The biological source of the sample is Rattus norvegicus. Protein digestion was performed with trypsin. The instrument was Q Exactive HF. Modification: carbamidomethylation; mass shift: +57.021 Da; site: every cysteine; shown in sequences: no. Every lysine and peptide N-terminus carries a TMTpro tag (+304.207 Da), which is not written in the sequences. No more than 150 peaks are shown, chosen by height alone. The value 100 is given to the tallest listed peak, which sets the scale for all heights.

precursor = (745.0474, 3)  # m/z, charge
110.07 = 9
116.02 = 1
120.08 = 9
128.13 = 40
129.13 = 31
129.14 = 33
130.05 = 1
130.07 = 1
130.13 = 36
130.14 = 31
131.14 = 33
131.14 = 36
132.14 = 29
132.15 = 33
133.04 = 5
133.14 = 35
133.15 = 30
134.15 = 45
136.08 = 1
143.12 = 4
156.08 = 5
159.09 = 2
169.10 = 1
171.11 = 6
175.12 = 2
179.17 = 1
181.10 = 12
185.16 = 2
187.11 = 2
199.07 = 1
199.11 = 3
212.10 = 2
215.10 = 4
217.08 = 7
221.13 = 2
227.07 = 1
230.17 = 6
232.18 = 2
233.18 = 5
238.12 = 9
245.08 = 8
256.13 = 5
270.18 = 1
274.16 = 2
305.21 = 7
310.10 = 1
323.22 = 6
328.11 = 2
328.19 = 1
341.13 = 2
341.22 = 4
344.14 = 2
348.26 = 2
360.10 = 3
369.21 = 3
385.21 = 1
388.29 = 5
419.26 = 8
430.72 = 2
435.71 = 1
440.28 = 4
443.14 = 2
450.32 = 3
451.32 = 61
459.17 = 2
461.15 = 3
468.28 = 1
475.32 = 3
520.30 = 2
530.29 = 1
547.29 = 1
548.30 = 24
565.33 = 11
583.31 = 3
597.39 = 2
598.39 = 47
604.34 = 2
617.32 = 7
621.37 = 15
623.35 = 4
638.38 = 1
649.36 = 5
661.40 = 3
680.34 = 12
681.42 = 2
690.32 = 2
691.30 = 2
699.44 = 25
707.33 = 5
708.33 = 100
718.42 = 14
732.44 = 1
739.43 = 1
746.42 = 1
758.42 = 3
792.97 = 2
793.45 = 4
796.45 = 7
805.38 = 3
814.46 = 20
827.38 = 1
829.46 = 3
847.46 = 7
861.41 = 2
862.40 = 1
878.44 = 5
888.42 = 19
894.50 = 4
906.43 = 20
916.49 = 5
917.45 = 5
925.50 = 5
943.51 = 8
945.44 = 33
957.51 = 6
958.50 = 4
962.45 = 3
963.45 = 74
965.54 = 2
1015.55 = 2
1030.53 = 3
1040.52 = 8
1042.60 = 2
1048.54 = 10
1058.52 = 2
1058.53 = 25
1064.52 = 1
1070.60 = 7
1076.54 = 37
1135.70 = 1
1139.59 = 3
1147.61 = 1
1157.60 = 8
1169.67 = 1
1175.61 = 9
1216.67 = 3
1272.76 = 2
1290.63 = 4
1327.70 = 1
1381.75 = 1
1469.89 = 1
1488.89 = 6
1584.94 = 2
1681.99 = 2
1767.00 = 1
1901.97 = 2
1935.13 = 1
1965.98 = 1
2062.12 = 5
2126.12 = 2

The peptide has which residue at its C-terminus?
Lysine, symbol K.

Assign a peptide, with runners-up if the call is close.
NECPTGLVDEDTFK - high

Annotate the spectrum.
451.32 -> y1, 598.39 -> y2, 699.44 -> y3, 814.46 -> y4, 943.51 -> y5, 1058.53 -> y6, 1157.60 -> y7, 1327.70 -> y9, 419.26 -> b1, 548.30 -> b2, 708.33 -> b3, 805.38 -> b4, 906.43 -> b5, 963.45 -> b6, 1076.54 -> b7, 1175.61 -> b8, 1290.63 -> b9, 681.42 -> y3-H2O, 341.22 -> y3-H2O^2, 796.45 -> y4-H2O, 925.50 -> y5-H2O, 1040.52 -> y6-H2O, 1139.59 -> y7-H2O, 530.29 -> b2-H2O, 690.32 -> b3-H2O, 691.30 -> b3-NH3, 888.42 -> b5-H2O, 945.44 -> b6-H2O, 1058.52 -> b7-H2O, 520.30 -> a2, 680.34 -> a3, 878.44 -> a5, 1048.54 -> a7, 1147.61 -> a8, 143.12 -> internal-GL-CO, 171.11 -> internal-GL, 181.10 -> internal-PT-H2O, 187.11 -> internal-VD-CO, 199.07 -> internal-DT-H2O, 199.11 -> internal-PT, 215.10 -> internal-VD, 217.08 -> internal-DT, 227.07 -> internal-DE-H2O, 238.12 -> internal-PTG-H2O, 245.08 -> internal-DE, 256.13 -> internal-PTG, 270.18 -> internal-GLV, 328.19 -> internal-LVD, 344.14 -> internal-VDE, 360.10 -> internal-DED, 369.21 -> internal-PTGL, 385.21 -> internal-GLVD, 459.17 -> internal-VDED, 461.15 -> internal-DEDT, 468.28 -> internal-PTGLV, 583.31 -> internal-PTGLVD, 120.08 -> immonium F, 133.04 -> immonium C(cam), 305.21 -> whole tag, 128.13 -> reporter ion, 129.13 -> reporter ion, 129.14 -> reporter ion, 130.13 -> reporter ion, 130.14 -> reporter ion, 131.14 -> reporter ion, 131.14 -> reporter ion, 132.14 -> reporter ion, 132.15 -> reporter ion, 133.14 -> reporter ion, 133.15 -> reporter ion, 134.15 -> reporter ion